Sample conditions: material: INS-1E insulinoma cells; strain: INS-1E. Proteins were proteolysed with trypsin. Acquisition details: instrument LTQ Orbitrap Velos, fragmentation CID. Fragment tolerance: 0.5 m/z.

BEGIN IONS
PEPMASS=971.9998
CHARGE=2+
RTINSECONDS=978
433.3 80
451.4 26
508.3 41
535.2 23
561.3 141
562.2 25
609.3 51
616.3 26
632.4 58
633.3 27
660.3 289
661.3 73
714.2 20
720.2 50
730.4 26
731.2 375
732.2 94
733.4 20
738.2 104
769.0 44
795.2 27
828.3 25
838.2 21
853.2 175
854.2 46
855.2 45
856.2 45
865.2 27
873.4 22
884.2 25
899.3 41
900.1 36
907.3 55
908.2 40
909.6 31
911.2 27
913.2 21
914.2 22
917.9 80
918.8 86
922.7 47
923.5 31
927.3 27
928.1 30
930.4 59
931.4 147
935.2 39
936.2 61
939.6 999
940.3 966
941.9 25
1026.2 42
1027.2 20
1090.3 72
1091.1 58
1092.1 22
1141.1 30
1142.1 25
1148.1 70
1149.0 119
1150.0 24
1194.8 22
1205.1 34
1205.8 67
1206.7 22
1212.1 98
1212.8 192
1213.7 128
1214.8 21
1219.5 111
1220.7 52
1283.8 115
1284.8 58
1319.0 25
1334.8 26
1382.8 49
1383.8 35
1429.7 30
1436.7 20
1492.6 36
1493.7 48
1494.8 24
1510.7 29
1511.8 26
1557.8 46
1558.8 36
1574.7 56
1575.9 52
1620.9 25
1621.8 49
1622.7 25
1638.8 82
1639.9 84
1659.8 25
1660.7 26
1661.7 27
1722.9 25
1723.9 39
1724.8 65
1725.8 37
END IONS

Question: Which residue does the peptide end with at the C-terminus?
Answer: K, that is, lysine.

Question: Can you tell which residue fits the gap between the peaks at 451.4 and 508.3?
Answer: The two peaks differ by 56.9; this matches glycine (G), residue mass 57.0.

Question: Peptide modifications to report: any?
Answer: Yes, record an iTRAQ 8-plex tag on the N-terminus, oxidation on M6 and an iTRAQ 8-plex tag on K12.

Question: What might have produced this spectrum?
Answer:
1. [iTRAQ8plex]-QQVAPM[Oxidation]DDETGK[iTRAQ8plex], probability 0.99

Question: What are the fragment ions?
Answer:
b1: 433.3
y1: 451.4
y2: 508.3
b2: 561.3
b2 13C: 562.2
y3: 609.3
a3: 632.4
b3: 660.3
b3 13C: 661.3
b4-NH3: 714.2
b4: 731.2
b4 13C: 732.2
y4: 738.2
b5: 828.3
y5: 853.2
y5 13C: 854.2
y9: 1283.8
y9 13C: 1284.8
y11: 1510.7
y11 13C: 1511.8

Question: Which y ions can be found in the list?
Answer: y1, y2, y3, y4, y5, y9 and y11.

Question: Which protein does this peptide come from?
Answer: Spectrin alpha chain, non-erythrocytic 1 (Sptan1, P16086, Rattus norvegicus), residues 958 to 969 (not unique: other genes encoding it, 2).

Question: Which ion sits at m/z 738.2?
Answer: At m/z 738.2 the ion is y4, which denotes the last 4 residues (ETGK), charge 1+.

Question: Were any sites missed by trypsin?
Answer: Zero missed sites.